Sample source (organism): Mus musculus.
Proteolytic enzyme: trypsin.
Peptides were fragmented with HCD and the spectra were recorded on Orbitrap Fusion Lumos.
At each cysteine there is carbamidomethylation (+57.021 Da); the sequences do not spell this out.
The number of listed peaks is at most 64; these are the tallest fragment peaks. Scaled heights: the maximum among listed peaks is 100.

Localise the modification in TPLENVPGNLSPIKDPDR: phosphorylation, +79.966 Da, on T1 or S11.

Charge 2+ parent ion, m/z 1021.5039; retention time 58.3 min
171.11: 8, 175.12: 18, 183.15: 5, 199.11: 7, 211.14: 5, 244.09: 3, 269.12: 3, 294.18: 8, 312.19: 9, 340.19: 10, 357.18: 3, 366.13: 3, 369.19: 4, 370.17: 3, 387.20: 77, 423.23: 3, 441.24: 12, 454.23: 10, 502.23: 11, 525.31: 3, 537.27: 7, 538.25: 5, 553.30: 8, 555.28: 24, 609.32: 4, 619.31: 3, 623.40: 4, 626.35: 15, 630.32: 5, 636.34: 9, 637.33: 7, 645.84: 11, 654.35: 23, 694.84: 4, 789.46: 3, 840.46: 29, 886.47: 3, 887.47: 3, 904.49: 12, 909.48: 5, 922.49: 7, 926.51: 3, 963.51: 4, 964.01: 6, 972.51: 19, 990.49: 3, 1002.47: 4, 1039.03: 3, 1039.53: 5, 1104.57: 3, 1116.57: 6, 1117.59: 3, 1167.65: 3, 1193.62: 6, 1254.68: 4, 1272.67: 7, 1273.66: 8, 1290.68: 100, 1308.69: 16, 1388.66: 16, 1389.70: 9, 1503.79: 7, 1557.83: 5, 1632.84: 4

What is seen for b(5) at 555.28, b(6) at 654.35 and y(12) at 1388.66 fits S11 and does not fit T1. It sits on S11: TPLENVPGNLS(ph)PIKDPDR.

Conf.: 99%
Fragment annotation:
171.11 → a(2)
175.12 → y(1)
183.15 → internal-PL-CO
199.11 → b(2)
211.14 → internal-PL
244.09 → internal-EN
269.12 → internal-PGN
294.18 → b(3)-H2O
312.19 → b(3)
340.19 → internal-PLE
357.18 → internal-LEN
369.19 → y(3)-H2O
370.17 → y(3)-NH3
387.20 → y(3)
423.23 → b(4)-H2O
441.24 → b(4)
454.23 → internal-PLEN
502.23 → y(4)
537.27 → b(5)-H2O
538.25 → b(5)-NH3
553.30 → internal-PLENV
555.28 → b(5)
626.35 → a(6)
630.32 → y(5)
636.34 → b(6)-H2O
637.33 → b(6)-NH3
645.84 → y(12)-H3PO4 2+
654.35 → b(6)
694.84 → y(12) 2+
840.46 → y(7)
909.48 → y(8)-H3PO4
972.51 → p-H3PO4 2+
1104.57 → b(11)-H3PO4
1193.62 → y(11)-H3PO4
1290.68 → y(12)-H3PO4
1388.66 → y(12)
1503.79 → y(14)-H3PO4
1557.83 → b(15)-H3PO4
1632.84 → y(15)-H3PO4